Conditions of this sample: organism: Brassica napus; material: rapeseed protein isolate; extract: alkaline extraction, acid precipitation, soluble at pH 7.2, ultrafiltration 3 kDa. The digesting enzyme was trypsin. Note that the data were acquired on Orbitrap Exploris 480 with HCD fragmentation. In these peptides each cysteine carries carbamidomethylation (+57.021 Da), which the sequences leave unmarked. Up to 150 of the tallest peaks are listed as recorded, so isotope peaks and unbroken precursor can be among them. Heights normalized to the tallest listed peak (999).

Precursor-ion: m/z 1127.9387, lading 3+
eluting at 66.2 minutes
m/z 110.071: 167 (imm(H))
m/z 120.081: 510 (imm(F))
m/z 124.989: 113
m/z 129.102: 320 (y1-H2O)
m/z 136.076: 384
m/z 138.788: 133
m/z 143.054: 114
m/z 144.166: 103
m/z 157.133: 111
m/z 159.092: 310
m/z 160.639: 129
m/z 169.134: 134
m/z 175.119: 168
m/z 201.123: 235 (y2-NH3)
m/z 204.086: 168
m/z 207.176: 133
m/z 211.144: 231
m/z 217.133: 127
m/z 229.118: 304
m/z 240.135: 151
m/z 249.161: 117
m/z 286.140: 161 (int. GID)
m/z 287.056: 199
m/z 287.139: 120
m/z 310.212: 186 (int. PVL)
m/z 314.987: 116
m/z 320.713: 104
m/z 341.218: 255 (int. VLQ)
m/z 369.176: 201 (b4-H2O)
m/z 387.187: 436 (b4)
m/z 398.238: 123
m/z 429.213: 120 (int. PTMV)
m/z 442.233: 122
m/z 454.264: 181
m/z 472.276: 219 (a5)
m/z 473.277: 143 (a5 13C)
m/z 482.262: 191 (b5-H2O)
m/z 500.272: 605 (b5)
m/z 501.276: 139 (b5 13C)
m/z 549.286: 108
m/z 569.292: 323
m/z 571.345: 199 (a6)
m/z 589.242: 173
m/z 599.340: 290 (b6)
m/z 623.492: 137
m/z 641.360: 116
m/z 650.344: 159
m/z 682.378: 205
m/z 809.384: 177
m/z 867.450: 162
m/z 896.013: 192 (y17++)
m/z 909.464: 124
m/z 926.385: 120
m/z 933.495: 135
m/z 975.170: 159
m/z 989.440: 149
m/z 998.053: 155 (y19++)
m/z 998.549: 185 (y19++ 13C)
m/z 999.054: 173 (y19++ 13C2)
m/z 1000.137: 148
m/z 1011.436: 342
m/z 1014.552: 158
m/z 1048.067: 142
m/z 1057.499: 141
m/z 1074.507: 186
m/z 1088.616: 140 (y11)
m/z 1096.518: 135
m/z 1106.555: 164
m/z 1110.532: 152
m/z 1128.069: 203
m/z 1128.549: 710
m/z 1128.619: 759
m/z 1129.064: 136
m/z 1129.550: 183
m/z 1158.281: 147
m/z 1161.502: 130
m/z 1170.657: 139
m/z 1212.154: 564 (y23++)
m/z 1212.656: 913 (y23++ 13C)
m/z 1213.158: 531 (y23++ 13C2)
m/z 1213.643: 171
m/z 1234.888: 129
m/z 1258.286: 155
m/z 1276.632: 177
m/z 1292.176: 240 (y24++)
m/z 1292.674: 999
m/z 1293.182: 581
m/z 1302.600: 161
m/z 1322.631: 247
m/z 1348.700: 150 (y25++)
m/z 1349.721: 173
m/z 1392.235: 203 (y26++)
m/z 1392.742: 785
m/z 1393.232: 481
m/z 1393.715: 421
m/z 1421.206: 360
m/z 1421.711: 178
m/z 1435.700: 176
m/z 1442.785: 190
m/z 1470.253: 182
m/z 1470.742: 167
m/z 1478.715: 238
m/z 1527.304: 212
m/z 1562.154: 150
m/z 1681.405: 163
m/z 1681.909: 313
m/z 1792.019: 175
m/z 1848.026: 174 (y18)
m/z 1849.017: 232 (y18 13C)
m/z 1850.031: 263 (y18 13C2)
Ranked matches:
  TGIDLVSICPTMVFGPVLQQHTVNASTLALAK (fairly confident, 85%)
Modified residues: only the fixed ones; Formula: C150H249N39O45S2; Matched intensity: 33%; Bond coverage: 10 of 31; Precursor neutral mass: 3380.794 Da; Order taken from the database: T1-D4, P10-V13, P16-H21, T22-K32